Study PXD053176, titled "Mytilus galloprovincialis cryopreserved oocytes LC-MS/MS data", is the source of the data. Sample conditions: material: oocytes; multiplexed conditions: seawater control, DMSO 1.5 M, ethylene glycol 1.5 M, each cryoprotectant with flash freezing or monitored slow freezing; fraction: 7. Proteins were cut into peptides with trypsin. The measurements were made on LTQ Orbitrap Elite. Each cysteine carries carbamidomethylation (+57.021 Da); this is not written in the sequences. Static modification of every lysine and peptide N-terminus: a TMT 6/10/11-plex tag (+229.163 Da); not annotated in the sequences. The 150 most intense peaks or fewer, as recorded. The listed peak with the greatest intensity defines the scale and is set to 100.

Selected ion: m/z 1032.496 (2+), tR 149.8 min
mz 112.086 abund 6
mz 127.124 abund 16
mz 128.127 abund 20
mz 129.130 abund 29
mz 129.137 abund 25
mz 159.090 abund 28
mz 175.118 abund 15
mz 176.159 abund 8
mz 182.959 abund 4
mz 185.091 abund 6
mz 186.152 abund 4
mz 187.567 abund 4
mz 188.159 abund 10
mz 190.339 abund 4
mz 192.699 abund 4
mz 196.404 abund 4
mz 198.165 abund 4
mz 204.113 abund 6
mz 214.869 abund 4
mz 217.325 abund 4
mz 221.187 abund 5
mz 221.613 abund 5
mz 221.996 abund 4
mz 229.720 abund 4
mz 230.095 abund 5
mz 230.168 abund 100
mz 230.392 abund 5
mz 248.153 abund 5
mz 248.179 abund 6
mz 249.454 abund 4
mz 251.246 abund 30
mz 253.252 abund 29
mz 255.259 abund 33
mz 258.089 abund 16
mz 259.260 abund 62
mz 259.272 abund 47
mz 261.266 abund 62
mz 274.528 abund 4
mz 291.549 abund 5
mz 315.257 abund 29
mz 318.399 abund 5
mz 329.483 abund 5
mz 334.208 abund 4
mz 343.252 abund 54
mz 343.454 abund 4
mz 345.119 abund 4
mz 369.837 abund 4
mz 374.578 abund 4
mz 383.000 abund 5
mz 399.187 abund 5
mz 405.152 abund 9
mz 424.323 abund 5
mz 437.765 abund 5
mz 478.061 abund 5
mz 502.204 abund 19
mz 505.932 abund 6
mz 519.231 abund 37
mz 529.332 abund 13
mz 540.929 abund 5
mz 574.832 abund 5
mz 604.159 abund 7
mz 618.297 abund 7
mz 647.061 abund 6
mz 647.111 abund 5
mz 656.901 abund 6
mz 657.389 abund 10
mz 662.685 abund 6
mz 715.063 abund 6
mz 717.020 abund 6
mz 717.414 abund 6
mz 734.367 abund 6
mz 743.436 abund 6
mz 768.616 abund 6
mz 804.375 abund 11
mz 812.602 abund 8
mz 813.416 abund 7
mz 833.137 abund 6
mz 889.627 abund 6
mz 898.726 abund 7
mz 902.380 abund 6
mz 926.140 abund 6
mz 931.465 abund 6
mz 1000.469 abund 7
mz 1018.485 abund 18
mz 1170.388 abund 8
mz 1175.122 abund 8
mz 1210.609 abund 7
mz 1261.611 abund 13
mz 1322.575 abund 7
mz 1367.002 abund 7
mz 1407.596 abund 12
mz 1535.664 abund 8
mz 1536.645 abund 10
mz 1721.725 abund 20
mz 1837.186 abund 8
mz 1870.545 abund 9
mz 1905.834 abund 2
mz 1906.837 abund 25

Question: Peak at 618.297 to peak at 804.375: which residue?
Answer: Difference 186.078, in line with tryptophan (W) (residue mass 186.079).

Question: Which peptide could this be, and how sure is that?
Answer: {"LWQCGGSIEWVPCSR": 0.99}

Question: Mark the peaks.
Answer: 112.086 immonium R-NH3, 127.124 reporter ion, 128.127 reporter ion, 129.130 reporter ion, 129.137 reporter ion, 159.090 immonium W, 175.118 y1, 230.168 intact tag, 315.257 a1, 343.252 b1, 345.119 internal PCS, 405.152 y3-NH3, 502.204 y4-NH3, 519.231 y4, 529.332 b2, 618.297 y5, 657.389 b3, 804.375 y6, 931.465 b6, 1000.469 b7-H2O, 1018.485 b7, 1407.596 y12, 1535.664 y13, 1721.725 y14

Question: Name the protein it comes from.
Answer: Polypeptide N-acetylgalactosaminyltransferase (MGAL_10B046217, A0A8B6DJV6), residues 381 to 395.

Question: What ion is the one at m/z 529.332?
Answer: The peak at m/z 529.332 is b2: the first 2 residues (LW), charge 1+.